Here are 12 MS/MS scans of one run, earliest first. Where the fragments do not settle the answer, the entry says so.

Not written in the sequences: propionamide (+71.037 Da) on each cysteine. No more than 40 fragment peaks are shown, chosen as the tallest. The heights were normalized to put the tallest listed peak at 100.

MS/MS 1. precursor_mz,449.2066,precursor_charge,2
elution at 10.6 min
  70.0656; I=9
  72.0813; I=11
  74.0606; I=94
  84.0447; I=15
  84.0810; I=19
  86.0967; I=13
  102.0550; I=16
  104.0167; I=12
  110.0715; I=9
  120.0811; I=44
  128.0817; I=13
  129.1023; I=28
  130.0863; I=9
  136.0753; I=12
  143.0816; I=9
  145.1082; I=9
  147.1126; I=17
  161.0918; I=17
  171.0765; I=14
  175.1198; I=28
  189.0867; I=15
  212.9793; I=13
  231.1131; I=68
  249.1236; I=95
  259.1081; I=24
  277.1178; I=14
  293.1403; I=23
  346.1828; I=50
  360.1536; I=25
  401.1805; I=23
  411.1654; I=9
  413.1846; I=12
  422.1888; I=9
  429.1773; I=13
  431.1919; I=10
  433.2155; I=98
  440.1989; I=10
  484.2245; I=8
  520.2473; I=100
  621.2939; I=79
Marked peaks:
m/z 175.12: y1
m/z 346.18: y3
m/z 433.22: y4
m/z 520.25: y5
m/z 621.29: y6
m/z 277.12: b2
m/z 259.11: b2-18
m/z 360.15: b3-18
m/z 102.06: a1
m/z 249.12: a2
m/z 440.20: prec-18^2+
m/z 161.09: internal-TS-28
m/z 171.08: internal-TS-18
m/z 189.09: internal-TS
m/z 74.06: Imm-T
m/z 84.04: Imm-E-18
m/z 120.08: Imm-F
Top candidate: EFTSSGNR (very likely)
Matched intensity: 67%; Protein match: Mitochondrial calcium uniporter regulator 1 (MCUR1, A0AAA9SFZ7); Protein positions: 163-170

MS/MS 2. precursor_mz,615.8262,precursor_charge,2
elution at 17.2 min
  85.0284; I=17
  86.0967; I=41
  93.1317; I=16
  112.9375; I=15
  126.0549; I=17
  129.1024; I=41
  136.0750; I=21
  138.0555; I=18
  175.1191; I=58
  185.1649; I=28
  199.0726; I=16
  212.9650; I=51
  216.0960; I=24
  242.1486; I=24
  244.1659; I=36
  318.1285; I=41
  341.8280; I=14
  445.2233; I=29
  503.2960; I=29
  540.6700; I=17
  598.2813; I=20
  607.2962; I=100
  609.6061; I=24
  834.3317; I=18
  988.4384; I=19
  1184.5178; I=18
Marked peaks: no assignments
Top candidate: unidentified

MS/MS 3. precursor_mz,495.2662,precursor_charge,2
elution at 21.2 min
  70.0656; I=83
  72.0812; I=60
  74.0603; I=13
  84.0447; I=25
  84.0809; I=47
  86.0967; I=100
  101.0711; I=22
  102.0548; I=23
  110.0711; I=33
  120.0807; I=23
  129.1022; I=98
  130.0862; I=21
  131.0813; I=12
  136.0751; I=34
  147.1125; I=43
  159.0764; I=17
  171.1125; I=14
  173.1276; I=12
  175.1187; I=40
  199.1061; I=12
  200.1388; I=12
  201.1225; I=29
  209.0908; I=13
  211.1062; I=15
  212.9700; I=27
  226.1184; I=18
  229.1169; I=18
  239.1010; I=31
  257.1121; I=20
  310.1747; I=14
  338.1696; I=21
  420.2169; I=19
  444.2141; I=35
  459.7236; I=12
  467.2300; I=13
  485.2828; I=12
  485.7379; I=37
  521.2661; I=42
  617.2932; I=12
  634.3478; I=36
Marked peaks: no assignments
Top candidate: unidentified

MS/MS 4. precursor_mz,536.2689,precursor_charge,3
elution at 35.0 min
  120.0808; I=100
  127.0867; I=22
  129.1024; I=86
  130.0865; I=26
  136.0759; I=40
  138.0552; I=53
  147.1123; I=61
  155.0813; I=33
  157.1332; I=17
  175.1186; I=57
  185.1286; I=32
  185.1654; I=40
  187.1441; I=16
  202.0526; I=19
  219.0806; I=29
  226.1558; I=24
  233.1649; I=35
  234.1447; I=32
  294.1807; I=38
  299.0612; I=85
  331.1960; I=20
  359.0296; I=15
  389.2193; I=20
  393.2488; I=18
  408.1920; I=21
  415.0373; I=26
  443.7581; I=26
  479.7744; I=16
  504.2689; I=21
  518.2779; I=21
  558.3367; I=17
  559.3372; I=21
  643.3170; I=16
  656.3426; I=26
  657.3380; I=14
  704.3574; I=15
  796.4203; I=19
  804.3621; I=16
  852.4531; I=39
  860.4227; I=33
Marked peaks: no assignments
Top candidate: not identified

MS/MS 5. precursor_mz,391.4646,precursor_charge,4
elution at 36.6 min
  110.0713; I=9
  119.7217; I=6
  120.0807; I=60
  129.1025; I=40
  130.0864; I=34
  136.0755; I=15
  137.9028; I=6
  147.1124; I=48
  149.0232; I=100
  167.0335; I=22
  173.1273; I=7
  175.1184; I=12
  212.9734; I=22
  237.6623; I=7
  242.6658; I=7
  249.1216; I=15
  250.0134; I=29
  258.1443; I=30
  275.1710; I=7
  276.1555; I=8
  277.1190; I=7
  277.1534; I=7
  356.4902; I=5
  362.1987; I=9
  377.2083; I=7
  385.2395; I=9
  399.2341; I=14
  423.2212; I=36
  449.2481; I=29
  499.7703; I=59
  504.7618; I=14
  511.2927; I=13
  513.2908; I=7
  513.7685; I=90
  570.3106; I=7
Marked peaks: no assignments
Top candidate: unassigned

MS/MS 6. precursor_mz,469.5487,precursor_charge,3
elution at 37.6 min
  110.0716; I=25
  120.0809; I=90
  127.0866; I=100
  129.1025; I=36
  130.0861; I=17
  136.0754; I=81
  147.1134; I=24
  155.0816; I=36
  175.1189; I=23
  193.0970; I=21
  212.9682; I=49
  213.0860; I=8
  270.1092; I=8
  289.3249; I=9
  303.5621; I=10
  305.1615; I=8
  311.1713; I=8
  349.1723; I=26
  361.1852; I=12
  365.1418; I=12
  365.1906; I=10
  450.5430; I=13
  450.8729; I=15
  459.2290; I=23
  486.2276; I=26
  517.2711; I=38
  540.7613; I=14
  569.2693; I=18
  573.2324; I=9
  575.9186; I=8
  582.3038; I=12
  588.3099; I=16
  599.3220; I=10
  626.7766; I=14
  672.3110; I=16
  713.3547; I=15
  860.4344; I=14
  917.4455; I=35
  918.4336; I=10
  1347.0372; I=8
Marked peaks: no assignments
Top candidate: none found

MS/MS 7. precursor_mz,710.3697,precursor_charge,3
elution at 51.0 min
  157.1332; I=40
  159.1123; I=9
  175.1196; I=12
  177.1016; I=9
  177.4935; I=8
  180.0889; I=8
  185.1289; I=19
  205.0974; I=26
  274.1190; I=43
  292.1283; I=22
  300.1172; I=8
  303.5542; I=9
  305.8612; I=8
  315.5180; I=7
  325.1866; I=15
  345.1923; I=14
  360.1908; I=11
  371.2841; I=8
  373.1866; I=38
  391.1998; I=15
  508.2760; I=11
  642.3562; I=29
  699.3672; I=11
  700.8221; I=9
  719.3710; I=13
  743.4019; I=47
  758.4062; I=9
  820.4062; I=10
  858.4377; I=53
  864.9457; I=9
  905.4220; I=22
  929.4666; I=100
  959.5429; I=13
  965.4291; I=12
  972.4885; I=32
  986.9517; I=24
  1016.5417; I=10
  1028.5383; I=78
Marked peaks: no assignments
Top candidate: unassigned
A peptide near this m/z would explain some peaks: GFSVVADTPELQR/2 at m/z 709.87, with y1 175.12, b2 205.10, b3 292.13, b4 391.20, y5 642.36, y6 743.40, y8 929.47, y9 1028.54

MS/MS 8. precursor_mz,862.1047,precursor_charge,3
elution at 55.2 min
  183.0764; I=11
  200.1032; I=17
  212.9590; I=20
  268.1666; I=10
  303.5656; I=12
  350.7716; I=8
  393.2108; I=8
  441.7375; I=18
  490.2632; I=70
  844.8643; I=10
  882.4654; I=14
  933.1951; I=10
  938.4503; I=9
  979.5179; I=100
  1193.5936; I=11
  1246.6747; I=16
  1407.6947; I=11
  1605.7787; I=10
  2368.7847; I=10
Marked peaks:
m/z 393.21: y7^2+
m/z 882.47: y8
m/z 441.74: y8^2+
m/z 979.52: y9
m/z 490.26: y9^2+
m/z 1246.67: y12
m/z 200.10: b2
m/z 1605.78: b15
m/z 183.08: b2-17
m/z 268.17: internal-PAV
Top candidate: AQPSPVQHQFSMPAVPPPEEVVGR (toss-up)

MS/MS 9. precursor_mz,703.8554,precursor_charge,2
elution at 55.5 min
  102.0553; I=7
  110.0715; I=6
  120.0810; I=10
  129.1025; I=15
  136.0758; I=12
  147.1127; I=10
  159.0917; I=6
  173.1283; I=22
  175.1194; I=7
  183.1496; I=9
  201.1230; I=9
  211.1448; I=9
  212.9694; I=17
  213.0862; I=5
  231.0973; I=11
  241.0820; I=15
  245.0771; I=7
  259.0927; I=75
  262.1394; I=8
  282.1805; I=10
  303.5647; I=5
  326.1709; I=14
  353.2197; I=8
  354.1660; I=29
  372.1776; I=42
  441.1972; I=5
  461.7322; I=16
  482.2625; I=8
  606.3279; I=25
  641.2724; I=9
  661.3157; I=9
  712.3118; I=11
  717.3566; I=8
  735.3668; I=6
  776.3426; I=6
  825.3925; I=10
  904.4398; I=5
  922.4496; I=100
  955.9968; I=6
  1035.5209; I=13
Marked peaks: no assignments
Top candidate: unidentified

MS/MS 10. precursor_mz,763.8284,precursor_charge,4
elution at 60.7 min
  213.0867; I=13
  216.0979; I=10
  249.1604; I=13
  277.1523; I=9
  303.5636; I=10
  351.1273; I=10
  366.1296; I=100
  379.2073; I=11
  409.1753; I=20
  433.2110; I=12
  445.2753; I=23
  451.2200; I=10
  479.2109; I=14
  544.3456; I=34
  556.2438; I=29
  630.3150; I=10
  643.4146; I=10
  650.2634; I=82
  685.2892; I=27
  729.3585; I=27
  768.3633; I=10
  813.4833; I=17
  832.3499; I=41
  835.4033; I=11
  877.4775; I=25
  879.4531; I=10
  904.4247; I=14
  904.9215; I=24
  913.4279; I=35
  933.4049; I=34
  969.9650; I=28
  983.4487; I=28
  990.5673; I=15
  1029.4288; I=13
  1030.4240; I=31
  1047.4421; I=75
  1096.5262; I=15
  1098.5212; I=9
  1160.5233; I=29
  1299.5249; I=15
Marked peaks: no assignments
Top candidate: no peptide assigned

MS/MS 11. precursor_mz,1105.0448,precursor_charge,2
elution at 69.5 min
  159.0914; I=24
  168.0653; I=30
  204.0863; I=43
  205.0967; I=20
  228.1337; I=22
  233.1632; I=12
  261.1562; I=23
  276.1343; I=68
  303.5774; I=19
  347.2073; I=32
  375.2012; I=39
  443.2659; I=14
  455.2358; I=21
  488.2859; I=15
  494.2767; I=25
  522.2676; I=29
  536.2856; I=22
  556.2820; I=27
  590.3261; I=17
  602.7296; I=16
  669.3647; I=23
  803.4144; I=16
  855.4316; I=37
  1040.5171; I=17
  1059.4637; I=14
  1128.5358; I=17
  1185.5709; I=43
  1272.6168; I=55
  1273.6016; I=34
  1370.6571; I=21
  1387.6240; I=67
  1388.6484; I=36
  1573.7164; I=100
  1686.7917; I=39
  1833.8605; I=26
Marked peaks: no assignments
Top candidate: unidentified

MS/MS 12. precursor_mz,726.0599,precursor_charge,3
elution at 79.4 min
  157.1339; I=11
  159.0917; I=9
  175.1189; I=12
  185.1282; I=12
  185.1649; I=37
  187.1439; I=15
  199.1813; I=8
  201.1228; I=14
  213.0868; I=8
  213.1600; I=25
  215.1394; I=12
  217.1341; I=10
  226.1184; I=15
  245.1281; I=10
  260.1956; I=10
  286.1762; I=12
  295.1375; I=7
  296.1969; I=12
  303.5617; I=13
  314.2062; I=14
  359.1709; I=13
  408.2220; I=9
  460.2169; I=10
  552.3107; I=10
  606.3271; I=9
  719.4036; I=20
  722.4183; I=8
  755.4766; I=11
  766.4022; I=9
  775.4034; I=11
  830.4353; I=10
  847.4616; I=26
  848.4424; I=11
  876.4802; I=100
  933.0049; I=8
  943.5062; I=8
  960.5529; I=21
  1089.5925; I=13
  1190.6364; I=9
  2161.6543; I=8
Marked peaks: no assignments
Top candidate: none found

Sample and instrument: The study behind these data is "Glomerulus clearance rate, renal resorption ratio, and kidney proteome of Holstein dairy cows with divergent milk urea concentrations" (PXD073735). The sample analysed here came from Bos taurus. Sample conditions: strain: German Holstein; material: kidney cortex and medulla; medium: total mixed ration, 15% crude protein. Protease: trypsin. MS used: Q Exactive HF.